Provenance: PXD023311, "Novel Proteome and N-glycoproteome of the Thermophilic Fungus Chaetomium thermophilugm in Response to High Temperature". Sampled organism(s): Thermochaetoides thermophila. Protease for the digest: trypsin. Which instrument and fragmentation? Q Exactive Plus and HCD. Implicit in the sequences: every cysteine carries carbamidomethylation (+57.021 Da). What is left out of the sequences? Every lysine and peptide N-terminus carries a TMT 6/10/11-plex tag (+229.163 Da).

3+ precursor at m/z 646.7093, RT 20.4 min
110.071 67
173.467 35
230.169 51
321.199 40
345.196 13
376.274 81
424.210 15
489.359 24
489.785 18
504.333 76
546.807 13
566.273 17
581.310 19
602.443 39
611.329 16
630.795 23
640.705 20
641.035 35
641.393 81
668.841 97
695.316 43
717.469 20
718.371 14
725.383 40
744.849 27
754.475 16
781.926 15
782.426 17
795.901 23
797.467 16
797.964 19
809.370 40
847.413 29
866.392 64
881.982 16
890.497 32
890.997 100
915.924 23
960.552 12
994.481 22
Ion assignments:
230.169,tag ion
345.196,b1
376.274,y1
489.359,y2
489.785,b4^2
546.807,b5^2
602.443,y3
611.329,b6^2
640.705,prec-H2O^3
641.035,prec-NH3^3
668.841,b7^2
717.469,y4
725.383,b8^2
781.926,b9^2
782.426,b9^2 M+1
797.467,y9^2
797.964,y9^2 M+1
960.552,y6
Match: DKFENEDLIK (0.99)
Modifications: only the fixed ones; Error: -0.9 ppm; Matched intensity: 40%; From protein: NFACT RNA-binding domain-containing protein (CTHT_0002520, G0RZC9); Residues: 21-30; Protein's organism: Chaetomium thermophilum; Precursor neutral mass: 1937.106 Da
Another precursor seems to contribute: YTSHEFHEEVENVIHQK [z=4] - y2 504.333, b3 581.310, y3 641.393, b4 718.371, y4 754.475, b5 847.413, b6 994.481